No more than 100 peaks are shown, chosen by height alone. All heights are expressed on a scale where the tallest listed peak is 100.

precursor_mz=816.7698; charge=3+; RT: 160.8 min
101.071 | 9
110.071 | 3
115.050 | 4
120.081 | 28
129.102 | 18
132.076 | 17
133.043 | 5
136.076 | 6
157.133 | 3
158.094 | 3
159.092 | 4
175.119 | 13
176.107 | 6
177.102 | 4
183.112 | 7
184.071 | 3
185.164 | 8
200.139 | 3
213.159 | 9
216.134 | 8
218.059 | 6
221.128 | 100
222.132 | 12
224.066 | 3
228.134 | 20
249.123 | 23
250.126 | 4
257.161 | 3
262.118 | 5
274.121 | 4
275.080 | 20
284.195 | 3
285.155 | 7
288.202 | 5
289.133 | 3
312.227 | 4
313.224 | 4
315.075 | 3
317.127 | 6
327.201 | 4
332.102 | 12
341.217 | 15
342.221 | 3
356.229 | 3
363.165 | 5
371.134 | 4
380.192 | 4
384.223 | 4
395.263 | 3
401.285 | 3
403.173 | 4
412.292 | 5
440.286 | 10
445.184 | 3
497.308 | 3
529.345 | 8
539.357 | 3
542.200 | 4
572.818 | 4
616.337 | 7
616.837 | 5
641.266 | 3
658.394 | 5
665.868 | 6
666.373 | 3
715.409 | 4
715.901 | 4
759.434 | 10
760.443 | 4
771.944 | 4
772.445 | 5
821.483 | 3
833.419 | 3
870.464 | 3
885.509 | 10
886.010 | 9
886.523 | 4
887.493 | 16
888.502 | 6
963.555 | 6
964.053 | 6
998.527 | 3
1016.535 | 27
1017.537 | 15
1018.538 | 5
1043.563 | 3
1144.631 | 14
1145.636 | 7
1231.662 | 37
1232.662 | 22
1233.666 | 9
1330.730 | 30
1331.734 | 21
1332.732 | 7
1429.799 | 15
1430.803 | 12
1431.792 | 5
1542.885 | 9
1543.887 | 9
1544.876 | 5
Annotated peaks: y1 = 175.119, y2 = 288.202, y3 = 401.285, y4 = 529.345, y6 = 759.434, y7 = 887.493, y8 = 1016.535, y9 = 1144.631, y9++ = 572.818, y10 = 1231.662, y10++ = 616.337, y11 = 1330.730, y11++ = 665.868, y12 = 1429.799, y12++ = 715.409, y13 = 1542.885, y13++ = 771.944, y14++ = 821.483, y16++ = 885.509, y18++ = 963.555, y19++ = 1043.563, b2 = 249.123, b3 = 363.165, y1-NH3 = 158.094, y7-NH3 = 870.464, y8-H2O = 998.527, a2 = 221.128, int. VL-CO = 185.164, int. VL = 213.159, int. SK = 216.134, int. C[Carbamidomethyl]G = 218.059, int. VGA = 228.134, int. FN = 262.118, int. NC[Carbamidomethyl] = 275.080, int. AVL = 284.195, int. GVGA = 285.155, int. VLV = 312.227, int. C[Carbamidomethyl]GV = 317.127, int. VGAV = 327.201, int. NC[Carbamidomethyl]G = 332.102, int. GAVL = 341.217, immonium Q = 101.071, immonium F = 120.081, immonium C(cam) = 133.043, a2 13C = 222.132, b2 13C = 250.126, int. GAVL 13C = 342.221, y10++ 13C = 616.837, y11++ 13C = 666.373, y6 13C = 760.443, y13++ 13C = 772.445, y16++ 13C = 886.010, y7 13C = 888.502, y18++ 13C = 964.053, y8 13C = 1017.537, y8 13C2 = 1018.538, y9 13C = 1145.636, y10 13C = 1232.662, y10 13C2 = 1233.666, y11 13C = 1331.734, y11 13C2 = 1332.732, y12 13C = 1430.803, y13 13C = 1543.887
Shortlist:
  TFNC[Carbamidomethyl]GVGAVLVVSKEQTEQILR, 0.99
Modified residues: carbamidomethylation on C4; Calculated mass: 2447.2842 Da; Precursor mass error: +1.4 ppm; Share of listed intensity explained: 80%; Taxon: Homo sapiens; Precursor neutral mass: 2447.288 Da

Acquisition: The sample was sourced from Homo sapiens. Conditions of this sample: strain: ZR-75-1; material: cultured breast cancer cells; health: breast carcinoma cell line; method: label-free LC-MS/MS, Q Exactive. Proteins were cut into peptides with trypsin. The technique used to fragment the peptides was HCD.